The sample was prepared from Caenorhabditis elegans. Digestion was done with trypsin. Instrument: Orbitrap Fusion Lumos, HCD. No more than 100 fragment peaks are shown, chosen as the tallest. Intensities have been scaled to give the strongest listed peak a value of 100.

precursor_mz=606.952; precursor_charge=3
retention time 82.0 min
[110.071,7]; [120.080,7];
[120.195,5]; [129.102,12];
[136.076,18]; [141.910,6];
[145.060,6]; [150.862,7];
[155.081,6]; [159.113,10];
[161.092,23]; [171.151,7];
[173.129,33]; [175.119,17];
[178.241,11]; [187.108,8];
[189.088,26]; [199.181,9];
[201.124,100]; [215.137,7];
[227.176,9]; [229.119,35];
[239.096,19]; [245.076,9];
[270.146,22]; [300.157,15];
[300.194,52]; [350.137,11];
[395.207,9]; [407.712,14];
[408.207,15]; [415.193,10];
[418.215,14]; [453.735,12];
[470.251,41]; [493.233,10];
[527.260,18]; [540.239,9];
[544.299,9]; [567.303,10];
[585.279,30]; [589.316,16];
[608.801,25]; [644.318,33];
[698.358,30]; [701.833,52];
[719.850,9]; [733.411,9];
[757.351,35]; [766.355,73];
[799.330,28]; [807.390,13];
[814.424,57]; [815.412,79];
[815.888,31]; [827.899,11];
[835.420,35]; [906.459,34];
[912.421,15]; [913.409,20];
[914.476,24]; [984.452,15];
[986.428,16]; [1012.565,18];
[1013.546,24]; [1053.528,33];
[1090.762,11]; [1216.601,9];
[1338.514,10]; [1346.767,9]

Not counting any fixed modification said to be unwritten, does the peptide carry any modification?
Nope.

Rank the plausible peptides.
TSVEDAYFAHLDHTGR [very strong, 99%]

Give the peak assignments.
immonium H at 110.07, immonium F at 120.08, immonium Y at 136.08, int. SV-CO at 159.11, a_2 at 161.09, y_1 at 175.12, int. SV at 187.11, b_2 at 189.09, int. VE-CO at 201.12, int. VE at 229.12, b_3-H2O at 270.15, int. DAY at 350.14, y_7 2+ at 418.22, y_8 2+ at 453.74, y_4 at 470.25, y_9 2+ at 527.26, y_5 at 585.28, y_10 2+ at 608.80, y_11 2+ at 644.32, y_6 at 698.36, y_12 2+ at 701.83, y_13-H2O 2+ at 757.35, y_13 2+ at 766.36, y_14 2+ at 815.89, y_7 at 835.42, y_8 at 906.46, b_8 at 913.41, b_9 at 984.45, y_9 at 1053.53, y_10 at 1216.60